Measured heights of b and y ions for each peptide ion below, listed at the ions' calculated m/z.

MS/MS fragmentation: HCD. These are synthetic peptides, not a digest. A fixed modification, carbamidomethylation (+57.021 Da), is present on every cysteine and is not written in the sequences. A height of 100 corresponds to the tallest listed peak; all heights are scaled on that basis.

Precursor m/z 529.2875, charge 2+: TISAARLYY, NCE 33
182.081 (8.8) [y1+]
215.139 (9.7) [b2+]
302.171 (1.3) [b3+]
345.145 (1.5) [y2+]
600.346 (1.6) [b6+]
614.330 (1.4) [y4+]
685.367 (4.8) [y5+]
713.430 (2.0) [b7+]
756.404 (7.4) [y6+]
843.436 (100.0) [y7+]
876.494 (2.3) [b8+]
956.520 (1.3) [y8+]

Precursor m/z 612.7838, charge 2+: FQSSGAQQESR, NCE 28
175.119 (2.0) [y1+]
262.151 (5.1) [y2+]
276.134 (55.1) [b2+]
363.166 (8.5) [b3+]
391.194 (4.2) [y3+]
431.704 (0.9) [y8++]
450.198 (0.9) [b4+]
475.220 (3.4) [y9++]
519.252 (6.3) [y4+]
539.250 (6.2) [y10++]
578.257 (1.3) [b6+]
647.311 (7.8) [y5+]
706.315 (1.1) [b7+]
718.348 (5.0) [y6+]
775.369 (15.7) [y7+]
862.401 (21.9) [y8+]
949.433 (100.0) [y9+]
1077.492 (0.9) [y10+]

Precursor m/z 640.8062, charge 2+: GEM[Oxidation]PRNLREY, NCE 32
182.081 (34.6) [y1+]
187.071 (76.1) [b2+]
311.124 (7.9) [y2+]
334.107 (27.7) [b3+]
425.730 (7.9) [y6++]
467.225 (22.2) [y3+]
474.257 (94.8) [y7++]
485.748 (49.3) [b8++]
547.774 (100.0) [y8++]
550.269 (43.1) [b9++]
580.309 (32.9) [y4+]
587.261 (8.7) [b5+]
694.352 (45.9) [y5+]
701.304 (6.9) [b6+]
814.388 (12.4) [b7+]

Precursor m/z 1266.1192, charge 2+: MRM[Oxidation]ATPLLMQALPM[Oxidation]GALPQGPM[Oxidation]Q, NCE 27
147.076 (1.2) [y1+]
294.112 (1.9) [y2+]
391.165 (12.1) [y3+]
435.184 (0.8) [b3+]
448.186 (17.0) [y4+]
506.221 (2.8) [b4+]
576.245 (2.2) [y5+]
607.269 (10.0) [b5+]
673.297 (100.0) [y6+]
786.381 (11.0) [y7+]
817.406 (4.3) [b7+]
857.419 (6.2) [y8+]
914.440 (2.7) [y9+]
929.974 (2.0) [b17++]
930.490 (6.4) [b8+]
978.501 (1.3) [b18++]
1042.530 (1.7) [b19++]
1061.530 (6.3) [b9+]
1071.041 (1.0) [b20++]
1158.528 (46.2) [y11+]
1189.589 (4.4) [b10+]
1193.085 (4.0) [b22++]
1200.599 (0.9) [y22++]
1260.626 (6.5) [b11+]
1271.612 (4.2) [y12+]
1342.649 (2.5) [y13+]
1373.710 (54.4) [b12+]
1470.708 (2.4) [y14+]
1601.748 (1.1) [y15+]
1617.798 (2.3) [b14+]
1674.820 (2.9) [b15+]
1745.857 (4.4) [b16+]
1858.941 (32.7) [b17+]
1924.969 (1.6) [y18+]

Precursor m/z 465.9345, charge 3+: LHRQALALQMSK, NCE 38
147.113 (100.0) [y1+]
234.145 (87.9) [y2+]
251.150 (12.4) [b2+]
268.159 (24.2) [b4++]
303.677 (93.5) [b5++]
360.219 (24.9) [b6++]
365.185 (58.9) [y3+]
395.738 (72.4) [b7++]
407.251 (11.1) [b3+]
452.280 (12.7) [b8++]
493.244 (41.7) [y4+]
535.310 (13.5) [b4+]
606.347 (89.2) [b5+]
641.856 (8.5) [y11++]
677.365 (70.5) [y6+]
719.431 (24.7) [b6+]
790.468 (78.9) [b7+]
903.552 (9.5) [b8+]

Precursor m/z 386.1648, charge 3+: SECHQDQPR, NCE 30
175.119 (76.2) [y1+]
272.172 (85.3) [y2+]
390.691 (86.5) [y6++]
400.230 (60.7) [y3+]
470.706 (48.9) [y7++]
515.257 (48.6) [y4+]
643.316 (100.0) [y5+]

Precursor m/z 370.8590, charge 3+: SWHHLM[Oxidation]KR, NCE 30
175.119 (55.2) [y1+]
225.628 (2.3) [y3++]
274.119 (17.4) [b2+]
282.170 (3.5) [y4++]
303.214 (15.1) [y2+]
350.700 (56.2) [y5++]
411.178 (13.7) [b3+]
419.229 (100.0) [y6++]
450.249 (16.2) [y3+]
512.269 (12.3) [y7++]
548.236 (4.1) [b4+]
563.333 (39.5) [y4+]
700.392 (39.3) [y5+]

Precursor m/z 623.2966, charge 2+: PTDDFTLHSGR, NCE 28
175.119 (42.0) [y1+]
199.108 (55.5) [b2+]
232.140 (14.1) [y2+]
285.161 (15.3) [y5++]
314.135 (35.8) [b3+]
319.172 (61.0) [y3+]
429.162 (52.8) [b4+]
456.231 (65.7) [y4+]
466.733 (16.6) [y8++]
524.246 (47.0) [y9++]
569.315 (52.7) [y5+]
574.770 (100.0) [y10++]
576.230 (23.6) [b5+]
670.363 (77.3) [y6+]
790.362 (21.9) [b7+]
817.432 (84.0) [y7+]
932.458 (43.6) [y8+]
1047.485 (79.1) [y9+]
1148.533 (50.8) [y10+]

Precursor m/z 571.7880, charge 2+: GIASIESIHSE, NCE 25
148.060 (2.7) [y1+]
171.113 (51.4) [b2+]
235.092 (3.4) [y2+]
242.150 (32.3) [b3+]
329.182 (22.8) [b4+]
372.151 (20.9) [y3+]
407.701 (10.5) [y7++]
442.266 (7.7) [b5+]
451.217 (3.8) [y8++]
485.235 (6.1) [y4+]
486.735 (24.1) [y9++]
498.261 (1.3) [b10++]
572.267 (37.7) [y5+]
701.310 (83.0) [y6+]
771.425 (1.6) [b8+]
814.394 (43.6) [y7+]
901.426 (77.8) [y8+]
908.484 (3.0) [b9+]
972.463 (100.0) [y9+]

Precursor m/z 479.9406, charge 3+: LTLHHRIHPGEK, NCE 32
147.113 (59.5) [y1+]
215.139 (23.8) [b2+]
430.230 (57.8) [y4+]
487.270 (52.8) [y8++]
504.796 (18.2) [b8++]
555.799 (66.1) [y9++]
581.833 (15.0) [b10++]
612.341 (77.5) [y10++]
646.355 (21.1) [b11++]
662.865 (100.0) [y11++]

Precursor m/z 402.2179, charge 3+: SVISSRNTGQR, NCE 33
175.119 (17.3) [y1+]
187.108 (9.4) [b2+]
303.178 (3.5) [y2+]
360.199 (2.6) [y3+]
366.199 (0.7) [y6++]
409.715 (6.5) [y7++]
453.231 (41.8) [y8++]
461.247 (3.1) [y4+]
509.773 (100.0) [y9++]
559.307 (2.8) [y10++]
575.290 (7.9) [y5+]
818.423 (2.0) [y7+]

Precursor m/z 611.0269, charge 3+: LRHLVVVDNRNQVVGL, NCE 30
132.102 (27.4) [y1+]
189.123 (48.6) [y2+]
260.671 (4.3) [b4++]
270.192 (2.1) [b2+]
288.192 (10.8) [y3+]
310.206 (16.8) [b5++]
359.740 (14.3) [b6++]
407.251 (4.9) [b3+]
409.274 (5.1) [b7++]
466.787 (2.2) [b8++]
520.335 (8.8) [b4+]
601.859 (5.3) [b10++]
619.404 (16.8) [b5+]
658.881 (10.6) [b11++]
718.472 (9.4) [b6+]
722.910 (98.7) [b12++]
772.444 (100.0) [b13++]
821.979 (68.3) [b14++]
850.489 (35.4) [b15++]
899.506 (4.8) [y8+]
932.568 (16.8) [b8+]
1014.533 (7.3) [y9+]
1113.601 (4.5) [y10+]
1212.670 (1.9) [y11+]

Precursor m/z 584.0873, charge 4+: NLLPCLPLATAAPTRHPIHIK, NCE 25
147.113 (0.6) [y1+]
228.134 (22.1) [b2+]
260.197 (1.0) [y2+]
304.200 (0.4) [y5++]
341.218 (25.3) [b3+]
366.889 (0.2) [y9+++]
390.568 (0.2) [y10+++]
397.256 (1.1) [y3+]
414.247 (0.2) [y11+++]
438.271 (0.2) [b4+]
447.930 (1.5) [y12+++]
471.609 (0.9) [y13+++]
541.654 (7.5) [y15+++]
549.830 (2.5) [y9++]
585.349 (2.4) [y10++]
598.302 (1.7) [b5+]
607.393 (0.5) [y5+]
620.867 (3.0) [y11++]
632.693 (0.8) [y17+++]
665.044 (100.0) [y18+++]
671.391 (6.2) [y12++]
702.738 (20.8) [y19+++]
706.910 (7.2) [y13++]
711.386 (2.6) [b6+]
763.452 (2.0) [y14++]
808.439 (0.3) [b7+]
811.978 (18.7) [y15++]
868.520 (4.4) [y16++]
948.535 (2.3) [y17++]
997.062 (0.4) [y18++]
1098.653 (0.3) [y9+]

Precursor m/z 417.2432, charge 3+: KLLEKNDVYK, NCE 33
147.113 (76.3) [y1+]
242.186 (7.2) [b2+]
310.176 (100.0) [y2+]
355.270 (10.7) [b3+]
363.729 (2.0) [b6++]
383.708 (8.2) [y6++]
409.245 (32.8) [y3+]
421.243 (9.4) [b7++]
470.777 (2.1) [b8++]
484.313 (10.6) [b4+]
504.772 (27.9) [y8++]
524.271 (33.9) [y4+]
552.308 (2.1) [b9++]
561.314 (20.3) [y9++]
612.408 (7.7) [b5+]
638.314 (49.9) [y5+]
766.409 (37.6) [y6+]
841.478 (5.3) [b7+]
895.452 (39.2) [y7+]
1008.536 (9.2) [y8+]